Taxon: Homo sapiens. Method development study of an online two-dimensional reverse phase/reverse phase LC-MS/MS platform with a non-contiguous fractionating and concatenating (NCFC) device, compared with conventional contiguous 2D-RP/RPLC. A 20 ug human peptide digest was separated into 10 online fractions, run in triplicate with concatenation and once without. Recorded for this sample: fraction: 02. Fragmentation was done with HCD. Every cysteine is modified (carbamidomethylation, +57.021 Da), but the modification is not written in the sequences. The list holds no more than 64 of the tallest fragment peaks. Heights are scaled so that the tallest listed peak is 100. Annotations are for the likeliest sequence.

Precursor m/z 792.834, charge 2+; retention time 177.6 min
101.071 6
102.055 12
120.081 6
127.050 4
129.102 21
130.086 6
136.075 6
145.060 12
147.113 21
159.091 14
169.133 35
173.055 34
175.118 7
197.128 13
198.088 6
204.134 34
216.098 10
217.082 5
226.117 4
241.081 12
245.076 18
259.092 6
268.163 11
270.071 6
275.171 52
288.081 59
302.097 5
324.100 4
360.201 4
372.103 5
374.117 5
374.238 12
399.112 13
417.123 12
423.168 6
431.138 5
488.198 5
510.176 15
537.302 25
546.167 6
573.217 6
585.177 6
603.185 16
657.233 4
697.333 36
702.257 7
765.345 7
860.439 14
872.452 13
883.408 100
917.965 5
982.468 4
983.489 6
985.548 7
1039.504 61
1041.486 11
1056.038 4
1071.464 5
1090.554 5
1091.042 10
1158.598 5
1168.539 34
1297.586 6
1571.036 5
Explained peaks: [(147.113, "y1"), (204.134, "y2"), (275.171, "y3"), (374.238, "y4"), (537.302, "y5"), (697.333, "y6"), (883.408, "y7"), (982.468, "y8"), (1039.504, "y9"), (1168.539, "y10"), (1297.586, "y11"), (173.055, "b2"), (288.081, "b3"), (417.123, "b4"), (546.167, "b5"), (603.185, "b6"), (702.257, "b7"), (129.102, "y1-H2O"), (130.086, "y1-NH3"), (270.071, "b3-H2O"), (399.112, "b4-H2O"), (585.177, "b6-H2O"), (145.060, "a2"), (217.082, "internal DE-CO"), (241.081, "internal EE-H2O"), (245.076, "internal DE"), (259.092, "internal EE"), (302.097, "internal GDE"), (324.100, "internal CY"), (374.117, "internal DEE"), (423.168, "internal CYV"), (431.138, "internal GDEE"), (510.176, "internal WCY"), (102.055, "immonium E"), (136.075, "immonium Y"), (159.091, "immonium W")]
Interpretation: DGDEEGVWCYVAGK (prob. 99%)
Chemical formula: C68H97N17O25S
Theoretical neutral mass: 1583.6562 Da
Backbone bonds with an ion: 12 of 13
Protein match: Prothrombin (F2, P00734)
Taxon: Homo sapiens